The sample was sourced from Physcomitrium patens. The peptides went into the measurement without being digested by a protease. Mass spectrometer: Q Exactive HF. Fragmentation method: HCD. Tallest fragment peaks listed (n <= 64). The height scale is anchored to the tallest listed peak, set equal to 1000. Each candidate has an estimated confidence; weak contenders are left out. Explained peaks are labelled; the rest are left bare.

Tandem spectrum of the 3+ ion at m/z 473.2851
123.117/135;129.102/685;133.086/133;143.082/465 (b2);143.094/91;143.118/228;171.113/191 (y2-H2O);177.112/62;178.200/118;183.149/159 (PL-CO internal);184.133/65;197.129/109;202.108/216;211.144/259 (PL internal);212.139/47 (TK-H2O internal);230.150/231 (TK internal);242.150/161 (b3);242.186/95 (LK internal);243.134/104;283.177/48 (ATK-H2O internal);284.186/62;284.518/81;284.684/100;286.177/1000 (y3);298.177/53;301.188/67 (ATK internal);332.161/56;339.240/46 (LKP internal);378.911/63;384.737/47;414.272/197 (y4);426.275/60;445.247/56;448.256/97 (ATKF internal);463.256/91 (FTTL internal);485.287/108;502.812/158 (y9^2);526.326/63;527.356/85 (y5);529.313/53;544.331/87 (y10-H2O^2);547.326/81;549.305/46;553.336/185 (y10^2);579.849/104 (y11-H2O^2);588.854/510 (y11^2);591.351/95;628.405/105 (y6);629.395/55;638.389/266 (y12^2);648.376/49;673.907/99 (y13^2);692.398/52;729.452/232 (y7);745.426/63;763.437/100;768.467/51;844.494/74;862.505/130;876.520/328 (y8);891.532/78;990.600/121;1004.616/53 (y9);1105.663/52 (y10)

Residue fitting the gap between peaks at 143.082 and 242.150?
The separation is 99.068, consistent with valine (V) at residue mass 99.068.

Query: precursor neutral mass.
Taking the proton mass 1.00728 off the m/z and then multiplying by 3 gives 1416.833 Da.

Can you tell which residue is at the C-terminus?
Glycine (G)

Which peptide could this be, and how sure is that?
AAVATKFTTLKPLG (confidence 99%)

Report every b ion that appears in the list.
b2 and b3.

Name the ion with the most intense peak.
That's y3 at m/z 286.177, in other words the last 3 residues (PLG), charge 1+.

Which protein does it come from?
20 kDa chaperonin, chloroplastic (LOC112272809, A9U501), residues 55 to 68.